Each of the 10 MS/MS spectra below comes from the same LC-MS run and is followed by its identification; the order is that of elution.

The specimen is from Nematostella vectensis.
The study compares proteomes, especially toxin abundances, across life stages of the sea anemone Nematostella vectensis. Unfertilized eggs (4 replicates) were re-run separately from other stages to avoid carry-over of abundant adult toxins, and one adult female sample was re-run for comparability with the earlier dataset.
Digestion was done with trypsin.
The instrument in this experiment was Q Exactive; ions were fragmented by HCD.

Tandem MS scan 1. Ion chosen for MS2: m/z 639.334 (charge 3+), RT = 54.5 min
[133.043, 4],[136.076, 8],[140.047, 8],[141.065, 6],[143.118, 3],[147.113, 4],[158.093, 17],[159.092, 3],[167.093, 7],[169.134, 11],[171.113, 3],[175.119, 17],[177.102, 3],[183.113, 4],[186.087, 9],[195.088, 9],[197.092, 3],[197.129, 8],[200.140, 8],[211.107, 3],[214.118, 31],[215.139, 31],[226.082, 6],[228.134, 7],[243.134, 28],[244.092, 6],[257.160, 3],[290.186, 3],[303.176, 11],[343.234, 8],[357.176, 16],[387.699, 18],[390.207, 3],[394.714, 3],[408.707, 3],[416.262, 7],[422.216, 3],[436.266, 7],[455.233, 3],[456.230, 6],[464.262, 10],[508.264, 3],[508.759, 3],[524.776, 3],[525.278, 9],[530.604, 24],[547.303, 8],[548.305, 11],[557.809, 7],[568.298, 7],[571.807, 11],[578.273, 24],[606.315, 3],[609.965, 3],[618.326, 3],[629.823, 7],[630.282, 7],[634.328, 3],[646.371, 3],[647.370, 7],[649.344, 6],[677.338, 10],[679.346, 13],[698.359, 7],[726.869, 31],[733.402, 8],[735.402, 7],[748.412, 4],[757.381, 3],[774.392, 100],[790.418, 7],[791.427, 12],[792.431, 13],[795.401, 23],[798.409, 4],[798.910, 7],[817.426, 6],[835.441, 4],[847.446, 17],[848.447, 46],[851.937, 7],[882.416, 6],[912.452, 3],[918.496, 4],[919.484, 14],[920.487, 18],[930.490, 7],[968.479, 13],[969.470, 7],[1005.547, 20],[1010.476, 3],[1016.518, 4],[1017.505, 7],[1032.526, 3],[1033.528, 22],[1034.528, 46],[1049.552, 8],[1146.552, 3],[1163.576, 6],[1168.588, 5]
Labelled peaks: 175.119 y1, 303.176 y3, 390.207 y4, 578.273 y6, 677.338 y7, 774.392 y8, 387.699 y8^2, 456.230 y9^2, 968.479 y10, 1168.588 y12, 634.328 y13^2, 698.359 y15^2, 726.869 y16^2, 795.401 y17^2, 530.604 y17^3, 851.937 y18^2, 568.298 y18^3, 606.315 y19^3, 214.118 b2, 464.262 b4, 649.344 b7, 748.412 b8, 835.441 b9, 1005.547 b11, 571.807 b12^2, 158.093 y1-NH3, 197.092 b2-NH3, 817.426 b9-H2O, 798.409 b17-H2O^2, 798.910 b17-NH3^2, 436.266 a4, 186.087 internal GGA, 228.134 internal GAV, 422.216 internal NIHG
Sequence: VNIHGGAVSIGHPVGMSGAR (confidence 0.99)
Cleavages seen: 16 of 19; Neutral mass: 1914.980 Da

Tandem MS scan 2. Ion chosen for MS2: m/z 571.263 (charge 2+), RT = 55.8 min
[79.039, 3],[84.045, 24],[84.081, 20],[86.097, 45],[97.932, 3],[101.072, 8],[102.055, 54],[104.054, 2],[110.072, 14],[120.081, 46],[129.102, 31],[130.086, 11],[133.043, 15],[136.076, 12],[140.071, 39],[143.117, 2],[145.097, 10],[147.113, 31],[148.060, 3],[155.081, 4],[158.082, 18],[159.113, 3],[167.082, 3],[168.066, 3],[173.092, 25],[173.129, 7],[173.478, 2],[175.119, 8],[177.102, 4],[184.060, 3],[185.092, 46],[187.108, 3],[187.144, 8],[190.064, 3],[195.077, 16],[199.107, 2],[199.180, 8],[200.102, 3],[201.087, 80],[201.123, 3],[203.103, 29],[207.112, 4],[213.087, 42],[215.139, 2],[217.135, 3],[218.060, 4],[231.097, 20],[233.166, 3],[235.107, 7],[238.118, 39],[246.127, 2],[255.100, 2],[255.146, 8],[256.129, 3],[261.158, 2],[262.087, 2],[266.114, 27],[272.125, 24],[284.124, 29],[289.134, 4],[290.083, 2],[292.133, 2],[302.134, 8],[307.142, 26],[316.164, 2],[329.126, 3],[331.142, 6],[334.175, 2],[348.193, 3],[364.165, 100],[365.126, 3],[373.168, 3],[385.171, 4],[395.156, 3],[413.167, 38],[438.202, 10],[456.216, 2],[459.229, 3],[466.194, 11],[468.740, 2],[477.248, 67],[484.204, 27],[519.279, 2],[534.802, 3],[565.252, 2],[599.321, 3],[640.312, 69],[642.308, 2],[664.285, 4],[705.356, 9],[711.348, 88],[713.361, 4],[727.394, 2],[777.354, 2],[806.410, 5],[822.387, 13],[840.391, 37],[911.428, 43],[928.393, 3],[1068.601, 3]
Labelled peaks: 147.113 y1, 307.142 y2, 364.165 y3, 477.248 y4, 640.312 y5, 711.348 y6, 840.391 y7, 911.428 y8, 456.216 y8^2, 231.097 b2, 302.134 b3, 129.102 y1-H2O, 130.086 y1-NH3, 289.134 y2-H2O, 822.387 y7-H2O, 213.087 b2-H2O, 284.124 b3-H2O, 413.167 b4-H2O, 484.204 b5-H2O, 102.055 a1, 203.103 a2, 145.097 internal TA-CO, 155.081 internal TA-H2O, 173.092 internal TA, 190.064 internal GC[Carbamidomethyl]-CO, 201.087 internal AE, 207.112 internal AY-CO, 218.060 internal GC[Carbamidomethyl], 235.107 internal AY, 272.125 internal AEA, 331.142 internal LGC[Carbamidomethyl], 334.175 internal YLG, 348.193 internal AYL, 373.168 internal TAEA, 84.045 imm(E-H2O), 84.081 imm(K-NH3), 86.097 imm(L/I), 133.043 imm(C(cam)), 136.076 imm(Y)
Sequence: ETAEAYLGC[Carbamidomethyl]K (confidence 0.99)
Cleavages seen: 8 of 9; Neutral mass: 1140.511 Da

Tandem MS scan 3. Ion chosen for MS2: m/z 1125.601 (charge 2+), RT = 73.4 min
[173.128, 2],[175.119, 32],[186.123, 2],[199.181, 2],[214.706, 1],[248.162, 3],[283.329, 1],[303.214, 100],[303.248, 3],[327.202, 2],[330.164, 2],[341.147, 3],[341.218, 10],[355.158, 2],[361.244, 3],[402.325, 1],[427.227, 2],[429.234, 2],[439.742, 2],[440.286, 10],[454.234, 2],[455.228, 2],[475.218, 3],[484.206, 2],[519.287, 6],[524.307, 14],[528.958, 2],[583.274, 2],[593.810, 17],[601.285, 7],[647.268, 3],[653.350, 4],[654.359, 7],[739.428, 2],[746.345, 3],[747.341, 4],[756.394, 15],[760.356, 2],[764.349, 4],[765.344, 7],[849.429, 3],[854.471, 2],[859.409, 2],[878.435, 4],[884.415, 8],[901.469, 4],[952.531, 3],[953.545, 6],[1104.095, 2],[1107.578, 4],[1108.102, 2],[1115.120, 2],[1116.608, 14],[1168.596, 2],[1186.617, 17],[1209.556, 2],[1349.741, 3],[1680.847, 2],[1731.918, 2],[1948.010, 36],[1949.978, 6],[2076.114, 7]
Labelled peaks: 175.119 y1, 303.214 y2, 519.287 y4, 901.469 y8, 1186.617 y10, 593.810 y10^2, 756.394 y13^2, 849.429 y15^2, 341.218 b3, 440.286 b4, 739.428 b7, 1349.741 b12, 1731.918 b16, 1948.010 b18, 2076.114 b19, 1168.596 y10-H2O, 199.181 a2, 1116.608 p-H2O^2, 327.202 internal INV, 330.164 internal VET
Sequence: IINVIGEPIDERGPVETDKR (confidence 0.90)
Cleavages seen: 9 of 19; Neutral mass: 2249.187 Da

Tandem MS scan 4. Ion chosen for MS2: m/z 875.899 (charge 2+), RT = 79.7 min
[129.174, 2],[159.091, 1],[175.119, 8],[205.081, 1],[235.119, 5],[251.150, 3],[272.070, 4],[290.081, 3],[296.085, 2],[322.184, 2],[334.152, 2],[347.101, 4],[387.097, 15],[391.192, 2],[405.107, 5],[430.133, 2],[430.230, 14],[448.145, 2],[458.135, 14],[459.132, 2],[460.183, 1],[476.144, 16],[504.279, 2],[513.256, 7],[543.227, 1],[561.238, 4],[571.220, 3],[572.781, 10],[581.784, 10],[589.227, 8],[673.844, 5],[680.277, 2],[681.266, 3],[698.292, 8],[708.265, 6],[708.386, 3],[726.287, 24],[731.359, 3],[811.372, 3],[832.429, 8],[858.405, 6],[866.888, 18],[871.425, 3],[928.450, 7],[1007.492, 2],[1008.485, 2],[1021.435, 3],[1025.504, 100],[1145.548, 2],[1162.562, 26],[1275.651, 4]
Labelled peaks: 175.119 y1, 391.192 y3, 504.279 y4, 871.425 y7, 928.450 y8, 1025.504 y9, 513.256 y9^2, 1162.562 y10, 581.784 y10^2, 1275.651 y11, 673.844 y12^2, 731.359 y13^2, 811.372 y14^2, 290.081 b2, 405.107 b3, 476.144 b4, 589.227 b5, 726.287 b6, 1007.492 y9-H2O, 1008.485 y9-NH3, 572.781 y10-H2O^2, 272.070 b2-H2O, 387.097 b3-H2O, 458.135 b4-H2O, 571.220 b5-H2O, 698.292 a6, 866.888 p-H2O^2, 235.119 internal HP, 251.150 internal IH, 347.101 internal C[Carbamidomethyl]DA, 460.183 internal C[Carbamidomethyl]DAI
Sequence: EC[Carbamidomethyl]DAIHPGYGFLSER (confidence 0.99)
Cleavages seen: 11 of 14; Neutral mass: 1749.783 Da

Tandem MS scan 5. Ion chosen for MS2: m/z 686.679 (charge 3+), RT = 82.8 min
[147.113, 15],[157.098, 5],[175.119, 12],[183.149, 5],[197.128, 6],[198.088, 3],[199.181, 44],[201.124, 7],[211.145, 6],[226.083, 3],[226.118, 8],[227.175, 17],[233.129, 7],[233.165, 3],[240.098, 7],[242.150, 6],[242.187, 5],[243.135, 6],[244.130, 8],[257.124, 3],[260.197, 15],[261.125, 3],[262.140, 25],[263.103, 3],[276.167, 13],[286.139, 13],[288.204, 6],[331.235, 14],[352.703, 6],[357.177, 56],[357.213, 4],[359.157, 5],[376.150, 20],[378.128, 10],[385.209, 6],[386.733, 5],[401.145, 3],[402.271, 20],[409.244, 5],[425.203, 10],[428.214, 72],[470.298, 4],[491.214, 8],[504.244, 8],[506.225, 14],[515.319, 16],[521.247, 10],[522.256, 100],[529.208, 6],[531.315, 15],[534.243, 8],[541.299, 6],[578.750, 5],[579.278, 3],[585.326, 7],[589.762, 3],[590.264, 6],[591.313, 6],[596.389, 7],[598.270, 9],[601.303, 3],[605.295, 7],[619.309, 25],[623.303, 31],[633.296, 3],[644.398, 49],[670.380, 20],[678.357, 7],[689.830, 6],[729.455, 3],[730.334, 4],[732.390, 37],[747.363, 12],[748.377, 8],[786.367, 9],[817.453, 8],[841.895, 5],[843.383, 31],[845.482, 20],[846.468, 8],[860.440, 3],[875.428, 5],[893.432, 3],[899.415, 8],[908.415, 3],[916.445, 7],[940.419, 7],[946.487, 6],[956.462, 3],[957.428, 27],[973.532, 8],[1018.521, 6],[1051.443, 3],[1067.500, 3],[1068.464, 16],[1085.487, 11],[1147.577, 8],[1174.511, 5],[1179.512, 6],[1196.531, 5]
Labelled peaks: 147.113 y1, 262.140 y2, 425.203 y3, 522.256 y4, 623.303 y5, 786.367 y6, 843.383 y7, 957.428 y8, 1085.487 y9, 227.175 b2, 470.298 b4, 585.326 b5, 732.390 b6, 845.482 b7, 973.532 b8, 956.462 b16^2, 244.130 y2-H2O, 504.244 y4-H2O, 605.295 y5-H2O, 1068.464 y9-NH3, 534.243 y9-H2O^2, 1196.531 y10-NH3, 598.270 y10-H2O^2, 199.181 a2, 233.129 internal PY-CO, 242.150 internal LQ, 242.187 internal IK, 257.124 internal QQ, 261.125 internal PY, 263.103 internal DF, 357.213 internal IKD, 359.157 internal KDD, 376.150 internal PYD, 378.128 internal DDF, 491.214 internal DDFL, 506.225 internal KDDF
Sequence: LIKDDFLQQNGYTPYDK (confidence 0.99)
Cleavages seen: 14 of 16; Neutral mass: 2057.015 Da

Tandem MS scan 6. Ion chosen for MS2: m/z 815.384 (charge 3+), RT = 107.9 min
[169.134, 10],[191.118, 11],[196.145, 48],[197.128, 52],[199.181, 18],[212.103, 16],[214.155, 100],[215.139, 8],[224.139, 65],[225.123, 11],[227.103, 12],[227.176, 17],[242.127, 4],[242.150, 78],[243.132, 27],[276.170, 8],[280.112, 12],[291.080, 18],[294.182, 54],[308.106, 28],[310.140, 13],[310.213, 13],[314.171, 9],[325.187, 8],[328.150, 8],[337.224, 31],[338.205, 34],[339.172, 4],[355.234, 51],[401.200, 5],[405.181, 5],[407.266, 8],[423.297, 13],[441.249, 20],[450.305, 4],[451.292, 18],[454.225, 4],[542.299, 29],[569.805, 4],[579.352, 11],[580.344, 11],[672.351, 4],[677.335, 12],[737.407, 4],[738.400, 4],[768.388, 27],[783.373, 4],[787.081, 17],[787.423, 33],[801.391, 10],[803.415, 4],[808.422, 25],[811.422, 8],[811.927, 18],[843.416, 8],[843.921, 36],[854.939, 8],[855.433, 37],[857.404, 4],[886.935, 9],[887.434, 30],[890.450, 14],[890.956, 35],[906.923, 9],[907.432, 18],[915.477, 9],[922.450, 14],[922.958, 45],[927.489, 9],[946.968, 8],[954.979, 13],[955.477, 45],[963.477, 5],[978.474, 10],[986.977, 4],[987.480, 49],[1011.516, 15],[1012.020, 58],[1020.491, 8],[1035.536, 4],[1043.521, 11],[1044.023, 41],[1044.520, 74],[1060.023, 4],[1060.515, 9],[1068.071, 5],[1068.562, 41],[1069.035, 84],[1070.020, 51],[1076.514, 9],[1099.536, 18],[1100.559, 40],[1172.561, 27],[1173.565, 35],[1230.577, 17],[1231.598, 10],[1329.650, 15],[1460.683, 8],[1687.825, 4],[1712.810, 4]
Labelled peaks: 294.182 y2, 407.266 y3, 579.352 y5, 927.489 y8, 1099.536 y10, 1230.577 y11, 1329.650 y12, 1460.683 y13, 906.923 y17^2, 963.477 y18^2, 1020.491 y19^2, 1069.035 y20^2, 308.106 b2, 276.170 y2-H2O, 1060.023 y20-H2O^2, 1060.515 y20-NH3^2, 280.112 a2, 907.432 y17^2 iso1
Sequence: FC[Carbamidomethyl]PNLTGGHMVMGDSFNTALFK (confidence 0.90)
Cleavages seen: 12 of 21; Neutral mass: 2443.130 Da

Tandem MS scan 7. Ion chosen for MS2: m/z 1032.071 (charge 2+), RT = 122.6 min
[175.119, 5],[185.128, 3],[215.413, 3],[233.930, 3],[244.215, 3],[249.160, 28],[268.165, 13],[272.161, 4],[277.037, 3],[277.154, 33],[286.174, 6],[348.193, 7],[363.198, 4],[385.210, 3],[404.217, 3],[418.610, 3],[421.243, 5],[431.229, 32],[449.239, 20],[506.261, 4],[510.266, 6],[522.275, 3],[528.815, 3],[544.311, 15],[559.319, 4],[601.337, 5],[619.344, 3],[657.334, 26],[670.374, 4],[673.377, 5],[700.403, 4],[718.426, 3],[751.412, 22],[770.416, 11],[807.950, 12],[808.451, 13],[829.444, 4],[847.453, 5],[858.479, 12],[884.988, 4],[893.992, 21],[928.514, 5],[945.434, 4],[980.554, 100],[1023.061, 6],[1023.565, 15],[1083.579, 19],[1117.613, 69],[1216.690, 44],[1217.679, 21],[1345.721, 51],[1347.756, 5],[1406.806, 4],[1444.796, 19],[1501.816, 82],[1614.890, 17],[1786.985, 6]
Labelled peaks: 175.119 y1, 363.198 y3, 510.266 y4, 657.334 y5, 770.416 y6, 980.554 y8, 1117.613 y9, 559.319 y9^2, 1216.690 y10, 1345.721 y11, 1444.796 y12, 1501.816 y13, 751.412 y13^2, 1614.890 y14, 807.950 y14^2, 858.479 y15^2, 1786.985 y16, 893.992 y16^2, 277.154 b2, 348.193 b3, 449.239 b4, 619.344 b6, 847.453 b8, 1083.579 b10, 1406.806 b13, 884.988 y16-H2O^2, 431.229 b4-H2O, 544.311 b5-H2O, 601.337 b6-H2O, 700.403 b7-H2O, 829.444 b8-H2O, 928.514 b9-H2O, 249.160 a2, 421.243 a4, 1023.061 p-H2O^2, 1023.565 p-NH3^2, 185.128 internal IA, 268.165 internal IAT-H2O, 272.161 internal TLG, 286.174 internal IAT, 385.210 internal GVEV, 808.451 y14^2 iso1
Sequence: YIATLGVEVHPLIFFTSR (confidence 0.99)
Cleavages seen: 14 of 17; Neutral mass: 2062.127 Da

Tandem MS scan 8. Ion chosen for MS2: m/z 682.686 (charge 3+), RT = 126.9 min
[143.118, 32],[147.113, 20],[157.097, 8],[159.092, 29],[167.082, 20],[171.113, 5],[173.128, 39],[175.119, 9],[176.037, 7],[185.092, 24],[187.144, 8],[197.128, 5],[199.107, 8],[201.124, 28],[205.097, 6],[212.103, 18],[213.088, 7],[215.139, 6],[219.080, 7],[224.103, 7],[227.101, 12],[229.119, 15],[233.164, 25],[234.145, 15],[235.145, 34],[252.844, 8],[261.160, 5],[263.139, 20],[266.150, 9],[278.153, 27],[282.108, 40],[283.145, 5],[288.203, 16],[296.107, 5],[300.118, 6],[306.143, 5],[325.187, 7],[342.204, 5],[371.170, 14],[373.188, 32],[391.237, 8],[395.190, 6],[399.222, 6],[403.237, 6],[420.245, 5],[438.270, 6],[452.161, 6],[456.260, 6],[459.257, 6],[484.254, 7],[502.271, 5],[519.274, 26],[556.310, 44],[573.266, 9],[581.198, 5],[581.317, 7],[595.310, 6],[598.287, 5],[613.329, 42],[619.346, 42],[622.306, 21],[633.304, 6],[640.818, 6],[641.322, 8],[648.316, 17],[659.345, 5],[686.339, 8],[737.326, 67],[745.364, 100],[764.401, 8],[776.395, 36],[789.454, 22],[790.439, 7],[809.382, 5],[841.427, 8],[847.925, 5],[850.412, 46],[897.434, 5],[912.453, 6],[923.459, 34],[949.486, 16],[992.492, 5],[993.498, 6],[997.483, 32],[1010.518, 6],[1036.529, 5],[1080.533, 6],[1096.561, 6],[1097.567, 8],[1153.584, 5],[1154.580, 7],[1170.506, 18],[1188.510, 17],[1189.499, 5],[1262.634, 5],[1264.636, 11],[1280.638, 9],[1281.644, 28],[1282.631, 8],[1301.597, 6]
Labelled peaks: 147.113 y1, 459.257 y5, 556.310 y6, 613.329 y7, 776.395 y8, 923.459 y9, 201.124 b2, 686.339 b7, 897.434 b9, 1010.518 b10, 993.498 b10-NH3, 173.128 a2
Sequence: SLEGADLPNLLFYGPPGTGK (confidence 0.90)
Cleavages seen: 10 of 19; Neutral mass: 2045.036 Da

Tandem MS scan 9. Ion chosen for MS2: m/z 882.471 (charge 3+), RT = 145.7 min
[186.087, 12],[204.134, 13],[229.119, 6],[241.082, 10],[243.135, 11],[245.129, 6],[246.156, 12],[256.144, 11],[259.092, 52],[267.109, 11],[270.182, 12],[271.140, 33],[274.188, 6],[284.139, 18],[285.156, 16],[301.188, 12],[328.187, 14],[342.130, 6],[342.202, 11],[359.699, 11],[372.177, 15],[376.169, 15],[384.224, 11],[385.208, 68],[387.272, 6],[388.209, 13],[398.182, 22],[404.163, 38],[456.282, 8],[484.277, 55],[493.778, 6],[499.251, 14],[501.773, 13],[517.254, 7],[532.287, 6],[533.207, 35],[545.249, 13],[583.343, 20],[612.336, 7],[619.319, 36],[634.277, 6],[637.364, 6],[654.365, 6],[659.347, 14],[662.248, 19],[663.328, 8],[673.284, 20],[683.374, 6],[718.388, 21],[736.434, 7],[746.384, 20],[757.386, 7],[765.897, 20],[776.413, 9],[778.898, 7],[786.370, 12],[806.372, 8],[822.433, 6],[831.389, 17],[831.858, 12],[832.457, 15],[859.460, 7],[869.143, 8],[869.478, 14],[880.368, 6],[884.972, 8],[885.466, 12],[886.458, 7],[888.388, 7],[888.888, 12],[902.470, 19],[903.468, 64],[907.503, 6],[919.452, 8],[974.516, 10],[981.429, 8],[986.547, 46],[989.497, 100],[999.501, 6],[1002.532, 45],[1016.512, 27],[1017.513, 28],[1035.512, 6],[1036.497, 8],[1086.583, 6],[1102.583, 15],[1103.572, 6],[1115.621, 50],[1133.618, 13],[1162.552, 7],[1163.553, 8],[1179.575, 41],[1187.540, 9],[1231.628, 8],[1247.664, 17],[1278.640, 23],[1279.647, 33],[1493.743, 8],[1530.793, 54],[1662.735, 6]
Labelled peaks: 532.287 y4, 663.328 y5, 776.413 y6, 986.547 y8, 493.778 y8^2, 1133.618 y9, 1247.664 y10, 1530.793 y12, 765.897 y12^2, 267.109 b2, 619.319 b6, 718.388 b7, 359.699 b7^2, 388.209 b8^2, 903.468 b9, 1002.532 b10, 501.773 b10^2, 1115.621 b11, 885.466 b9-H2O, 285.156 internal VGQ, 384.224 internal VVGQ, 398.182 internal PWN, 545.249 internal PWNF, 654.365 internal PLLMQA
Sequence: HEPVGVVGQVIPWNFPLLMQAWK (confidence 0.99)
Cleavages seen: 13 of 22; Neutral mass: 2644.391 Da

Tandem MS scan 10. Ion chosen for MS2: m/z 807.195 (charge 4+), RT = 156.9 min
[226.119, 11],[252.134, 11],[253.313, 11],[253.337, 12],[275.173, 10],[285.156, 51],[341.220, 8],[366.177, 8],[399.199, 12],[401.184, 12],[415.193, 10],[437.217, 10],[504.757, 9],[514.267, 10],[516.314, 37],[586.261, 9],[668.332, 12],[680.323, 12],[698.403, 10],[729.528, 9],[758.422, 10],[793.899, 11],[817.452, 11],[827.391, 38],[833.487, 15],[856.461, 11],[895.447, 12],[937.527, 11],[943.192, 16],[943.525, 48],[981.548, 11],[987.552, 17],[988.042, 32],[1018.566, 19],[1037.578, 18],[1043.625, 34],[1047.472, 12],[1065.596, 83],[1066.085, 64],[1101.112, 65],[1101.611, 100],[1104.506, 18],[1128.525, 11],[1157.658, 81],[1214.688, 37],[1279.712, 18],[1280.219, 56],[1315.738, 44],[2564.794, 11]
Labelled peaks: 275.173 y2, 516.314 y4, 833.487 y7, 1018.566 y9, 987.552 y17^2, 1065.596 y19^2, 1101.112 y20^2, 1157.658 y21^2, 1279.712 y23^2, 943.192 y26^3, 285.156 b3, 399.199 b4, 668.332 b7, 341.220 internal LNL, 401.184 internal PTAM, 514.267 internal PTAML, 943.525 y26^3 iso1, 1101.611 y20^2 iso1
Sequence: NVANPTAMLLAGVDLLHHLNLGQFAVQIQK (confidence 0.90)
Cleavages seen: 11 of 29; Neutral mass: 3224.751 Da